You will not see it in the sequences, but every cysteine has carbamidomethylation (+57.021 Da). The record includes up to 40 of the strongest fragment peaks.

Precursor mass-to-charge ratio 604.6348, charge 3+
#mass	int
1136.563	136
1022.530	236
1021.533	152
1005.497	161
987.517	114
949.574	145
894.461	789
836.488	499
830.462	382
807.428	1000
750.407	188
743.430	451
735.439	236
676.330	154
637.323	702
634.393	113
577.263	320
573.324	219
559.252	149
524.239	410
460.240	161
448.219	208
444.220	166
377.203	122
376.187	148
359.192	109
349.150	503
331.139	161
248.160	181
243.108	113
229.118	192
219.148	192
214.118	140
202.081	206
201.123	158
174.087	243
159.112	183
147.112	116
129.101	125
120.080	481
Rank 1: NSFVEVNQSGLLM[+15.9949]ETK
Reliability: firm
Calculated mass: 1810.8771 Da
Error: +3.0 ppm
Backbone bonds with an ion: 13 of 15
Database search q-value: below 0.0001
Species: Pisum sativum
Observed mass: 1810.883 Da
Stretches of unproven order: N1-S2, N7-Q8
Fragment matches: 147.112 is y_1; 248.160 is y_2; 377.203 is y_3; 524.239 is y_4; 637.323 is y_5; 750.407 is y_6; 807.428 is y_7; 894.461 is y_8; 1136.563 is y_10; 202.081 is b_2; 349.150 is b_3; 448.219 is b_4; 577.263 is b_5; 676.330 is b_6; 129.101 is y_1-H2O; 359.192 is y_3-H2O; 460.240 is y_4-CH4SO; 573.324 is y_5-CH4SO; 743.430 is y_7-CH4SO; 830.462 is y_8-CH4SO; 1005.497 is y_9-NH3; 331.139 is b_3-H2O; 559.252 is b_5-H2O; 174.087 is a_2; 201.123 is VE-CO internal; 214.118 is VN internal; 229.118 is VE internal; 243.108 is NQ internal; 376.187 is FVE internal; 120.080 is Imm-F
Looks chimeric with: TGTLTTGGLIFK/2 at m/z 604.85, with 634.393 is y_6; 735.439 is y_7; 836.488 is y_8; 949.574 is y_9

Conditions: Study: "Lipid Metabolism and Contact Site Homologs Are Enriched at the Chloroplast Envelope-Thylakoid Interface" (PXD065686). Sample: Lathyrus oleraceus. Sample conditions: material: chloroplast membrane fraction; extract: sucrose gradient membrane fraction, in-gel tryptic digest. For digestion, trypsin was used. Source instrument: Orbitrap Eclipse.